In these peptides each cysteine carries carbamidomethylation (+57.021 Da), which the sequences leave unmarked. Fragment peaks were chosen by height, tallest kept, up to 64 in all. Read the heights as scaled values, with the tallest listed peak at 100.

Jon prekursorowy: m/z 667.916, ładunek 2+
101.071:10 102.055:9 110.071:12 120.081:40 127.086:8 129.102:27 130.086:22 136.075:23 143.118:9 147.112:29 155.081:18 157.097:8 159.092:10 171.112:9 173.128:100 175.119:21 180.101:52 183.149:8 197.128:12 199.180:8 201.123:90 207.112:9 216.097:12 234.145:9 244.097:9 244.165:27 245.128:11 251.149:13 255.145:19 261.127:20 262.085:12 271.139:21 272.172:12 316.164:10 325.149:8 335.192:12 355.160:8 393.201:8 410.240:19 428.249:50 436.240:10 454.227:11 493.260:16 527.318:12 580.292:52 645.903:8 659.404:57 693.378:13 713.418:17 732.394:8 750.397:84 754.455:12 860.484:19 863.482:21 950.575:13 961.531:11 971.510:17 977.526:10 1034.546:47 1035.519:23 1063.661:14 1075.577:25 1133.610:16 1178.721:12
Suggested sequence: RALATQLPVIPR - good
PTMs: none; Chemical formula: C60H107N19O15; Explained intensity: 13%; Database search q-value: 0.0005; Taxon: Mus musculus; Residues the ladder does not order: A2-L7, P8-V9
Peak labels:
* 659.404 = p-NH3²⁺
* 175.119 = y1
* 255.145 = y2-NH3
* 1063.661 = b10
* 950.575 = b9
* 1178.721 = y11
* 754.455 = b7
* 272.172 = y2
* 101.071 = imm(Q)
Likely interfering peptide: IM[Oxidation]NTFSVVPSPK (2+), giving y1 147.112, y2 244.165, b2 261.127, y4 428.249, y5 527.318, y7 713.418, y8 860.484, y9 961.531, y10 1075.577

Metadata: The biological source of the sample is Mus musculus. The sample: genotype: wild type. The protease here was trypsin. Measured on Q Exactive Plus (HCD).